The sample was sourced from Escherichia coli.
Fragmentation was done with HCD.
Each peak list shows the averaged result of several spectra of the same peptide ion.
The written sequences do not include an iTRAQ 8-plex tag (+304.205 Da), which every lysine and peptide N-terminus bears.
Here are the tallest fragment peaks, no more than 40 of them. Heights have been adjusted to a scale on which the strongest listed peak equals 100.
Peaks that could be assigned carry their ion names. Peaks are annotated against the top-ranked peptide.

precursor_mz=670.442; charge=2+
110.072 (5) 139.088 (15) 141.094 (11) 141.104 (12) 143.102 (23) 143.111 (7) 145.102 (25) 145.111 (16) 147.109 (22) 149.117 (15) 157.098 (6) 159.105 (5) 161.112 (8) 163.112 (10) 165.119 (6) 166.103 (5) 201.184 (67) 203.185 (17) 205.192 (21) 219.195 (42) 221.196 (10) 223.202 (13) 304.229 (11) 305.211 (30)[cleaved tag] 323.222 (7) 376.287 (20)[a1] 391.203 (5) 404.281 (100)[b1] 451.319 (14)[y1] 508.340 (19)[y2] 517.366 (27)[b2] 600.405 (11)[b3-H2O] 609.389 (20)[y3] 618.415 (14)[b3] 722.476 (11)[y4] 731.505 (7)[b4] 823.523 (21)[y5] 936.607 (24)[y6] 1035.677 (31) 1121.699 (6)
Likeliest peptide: VITLTGK
Probability: 99%
PTMs: only the fixed ones | Formula: C47[13C]14H110N14[15N]2O16 | Theoretical neutral mass: 1338.8696 Da | Share of listed intensity explained: 43% | Bonds covered: 6 of 6 | Protein's organism: Escherichia coli | Residues the ladder does not order: none